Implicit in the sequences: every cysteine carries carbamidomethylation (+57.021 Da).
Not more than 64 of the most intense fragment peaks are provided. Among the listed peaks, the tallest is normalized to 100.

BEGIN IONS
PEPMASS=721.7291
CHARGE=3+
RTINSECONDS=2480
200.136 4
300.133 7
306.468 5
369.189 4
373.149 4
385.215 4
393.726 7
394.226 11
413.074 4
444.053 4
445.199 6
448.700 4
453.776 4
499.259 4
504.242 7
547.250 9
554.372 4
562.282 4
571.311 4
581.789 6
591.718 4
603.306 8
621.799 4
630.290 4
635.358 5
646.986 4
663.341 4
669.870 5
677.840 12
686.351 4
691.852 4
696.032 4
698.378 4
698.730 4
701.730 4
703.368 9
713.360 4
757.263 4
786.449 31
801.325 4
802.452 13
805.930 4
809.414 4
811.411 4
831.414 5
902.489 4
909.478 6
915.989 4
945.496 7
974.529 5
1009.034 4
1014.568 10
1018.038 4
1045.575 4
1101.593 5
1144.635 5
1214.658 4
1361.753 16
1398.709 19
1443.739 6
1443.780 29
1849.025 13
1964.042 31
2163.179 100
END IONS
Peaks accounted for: 200.136 (b2); 385.215 (y7-NH3++); 393.726 (y7++); 445.199 (b4-NH3); 504.242 (int(DFQI)); 686.351 (b6-NH3); 703.368 (b6); 786.449 (y7); 802.452 (b7); 1009.034 (b18++); 1014.568 (y9); 1045.575 (b9-NH3); 1101.593 (y10); 1214.658 (y11); 1361.753 (y12); 1443.780 (y13-NH3); 1849.025 (y16); 1964.042 (y17); 2163.179 (p)
Candidate: AKDFQIVFISIDPARDTVK
Probability correct: 99%
Modifications: none
Chemical formula: C99H159N25O29
Mass error: -3.7 ppm
Bonds covered: 9 of 18
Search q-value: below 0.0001
From protein: SCO1/SenC family protein (CCNA_00249, A0A0H3C446)
Position in protein: 92-110
Measured neutral mass: 2162.165 Da
Residues whose order the peaks leave open: A1-K2, F4-I6, I11-D12, P13-V18

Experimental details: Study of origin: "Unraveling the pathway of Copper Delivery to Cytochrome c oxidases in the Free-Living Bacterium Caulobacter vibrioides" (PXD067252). The sample material stems from Caulobacter vibrioides NA1000. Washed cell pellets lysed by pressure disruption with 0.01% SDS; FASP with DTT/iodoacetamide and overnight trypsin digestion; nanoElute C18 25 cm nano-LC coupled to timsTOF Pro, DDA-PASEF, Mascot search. Sample conditions: strain: NA1000; material: whole cells. Proteins were digested with trypsin. The data come from timsTOF Pro.